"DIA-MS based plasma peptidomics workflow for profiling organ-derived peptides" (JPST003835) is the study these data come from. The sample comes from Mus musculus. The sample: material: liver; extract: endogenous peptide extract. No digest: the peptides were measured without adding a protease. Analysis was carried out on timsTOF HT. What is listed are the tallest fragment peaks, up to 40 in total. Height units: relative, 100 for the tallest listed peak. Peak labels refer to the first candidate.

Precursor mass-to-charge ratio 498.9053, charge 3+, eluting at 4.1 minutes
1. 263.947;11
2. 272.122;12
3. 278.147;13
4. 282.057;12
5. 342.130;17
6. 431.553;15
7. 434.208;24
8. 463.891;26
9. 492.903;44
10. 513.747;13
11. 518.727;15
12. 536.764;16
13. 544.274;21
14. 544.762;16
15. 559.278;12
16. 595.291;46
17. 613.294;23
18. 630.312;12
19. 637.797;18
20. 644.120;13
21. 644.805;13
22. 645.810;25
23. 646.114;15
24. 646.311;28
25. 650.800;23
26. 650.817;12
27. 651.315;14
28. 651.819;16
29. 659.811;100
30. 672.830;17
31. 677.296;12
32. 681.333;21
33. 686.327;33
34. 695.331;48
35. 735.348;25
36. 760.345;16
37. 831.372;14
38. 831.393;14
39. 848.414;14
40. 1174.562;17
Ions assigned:
735.348 y(7)
544.274 b(5)
760.345 b(7) +SE
831.393 b(8) +A
544.762 b(10)++ +KE
595.291 b(11)++ +T
659.811 b(12)++ +E
695.331 b(13)++ +A
646.311 y(6)-H2O
613.294 b(6)-H2O
650.800 b(12)-H2O++
686.327 b(13)-H2O++
492.903 precursor-H2O+++
ID: SQKAESEAKETEAS
Probability: 0.99
Competing matches: none in contention
Modifications: none
Chemical formula: C59H99N17O28
Calculated monoisotopic mass: 1493.6845 Da
Precursor error: +6.4 ppm
Explained intensity: 51%
Protein: Small ribosomal subunit protein bS16m (Mrps16, Q9CPX7)
Protein positions: 122-135
Precursor neutral mass: 1493.694 Da